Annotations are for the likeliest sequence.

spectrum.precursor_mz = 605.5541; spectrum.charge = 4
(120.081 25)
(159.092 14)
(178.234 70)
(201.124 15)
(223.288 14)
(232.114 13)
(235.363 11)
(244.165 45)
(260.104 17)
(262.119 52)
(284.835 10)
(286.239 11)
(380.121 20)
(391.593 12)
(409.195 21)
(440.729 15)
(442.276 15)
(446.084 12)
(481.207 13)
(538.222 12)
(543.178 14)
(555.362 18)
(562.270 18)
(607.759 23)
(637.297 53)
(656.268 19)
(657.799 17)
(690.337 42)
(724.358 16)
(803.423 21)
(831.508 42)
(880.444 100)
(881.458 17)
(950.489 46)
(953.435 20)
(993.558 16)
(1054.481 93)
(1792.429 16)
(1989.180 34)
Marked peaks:
mz,ion
244.165,y2
724.358,y6
880.444,y8
440.729,y8++
260.104,b2
232.114,a2
Sequence: VC[+57.0215]TTDGSHAGVLDIIGVDEHVPK, probability 60%

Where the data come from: Species in the dataset: Spodoptera frugiperda and Trichoplusia ni. Sample conditions: strain: High Five; material: cells; extract: tryptic peptides, high pH reversed-phase prefractionated; method: MaxQuant Andromeda peak list, HCD FTMS. Protein digestion was performed with trypsin. Fragments with a clear isotope pattern were recalculated as singly charged ions.